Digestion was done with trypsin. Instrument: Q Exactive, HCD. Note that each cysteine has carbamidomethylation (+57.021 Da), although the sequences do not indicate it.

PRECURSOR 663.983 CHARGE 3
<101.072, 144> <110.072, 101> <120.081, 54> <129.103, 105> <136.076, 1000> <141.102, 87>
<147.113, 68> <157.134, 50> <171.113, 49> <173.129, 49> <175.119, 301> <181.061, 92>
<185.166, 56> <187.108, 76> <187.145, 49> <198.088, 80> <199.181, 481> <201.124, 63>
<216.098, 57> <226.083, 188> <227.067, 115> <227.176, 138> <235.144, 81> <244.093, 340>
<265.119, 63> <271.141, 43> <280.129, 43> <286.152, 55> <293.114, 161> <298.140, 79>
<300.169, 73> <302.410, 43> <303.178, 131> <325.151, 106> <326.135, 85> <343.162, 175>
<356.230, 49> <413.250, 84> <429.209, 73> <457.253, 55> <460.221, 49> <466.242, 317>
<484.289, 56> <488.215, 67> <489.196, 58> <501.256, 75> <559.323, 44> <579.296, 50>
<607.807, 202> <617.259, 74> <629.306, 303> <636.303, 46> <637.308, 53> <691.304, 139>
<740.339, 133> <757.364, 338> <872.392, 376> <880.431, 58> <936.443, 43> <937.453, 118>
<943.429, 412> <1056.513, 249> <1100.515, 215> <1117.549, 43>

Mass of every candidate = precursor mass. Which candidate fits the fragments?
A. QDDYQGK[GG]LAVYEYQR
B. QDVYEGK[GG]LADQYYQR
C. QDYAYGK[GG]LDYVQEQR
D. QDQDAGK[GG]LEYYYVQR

B
Ion matches (b and y): 6 for A, 10 for B, 4 for C and 3 for D.

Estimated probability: 99%
Fragment matches: 136.076 is Y immonium, 943.429 is y7, 872.392 is y6, 244.093 is b2, 757.364 is y5, 466.242 is y3, 629.306 is y4, 175.119 is y1, 1056.513 is y8, 226.083 is b2-H2O, 343.162 is b3, 293.114 is int. YE, 101.072 is a1, 740.339 is y5-NH3, 303.178 is y2, 227.067 is b2-NH3, 325.151 is b3-H2O, 326.135 is b3-NH3, 413.250 is int. GK[GG]L, 617.259 is b5-H2O, 300.169 is int. GK[GG], 429.209 is int. EGK[GG], 488.215 is b4-H2O, 265.119 is int. YE-CO, 489.196 is b4-NH3, 216.098 is a2, 484.289 is int. GK[GG]LA, 286.152 is y2-NH3, 356.230 is int. K[GG]L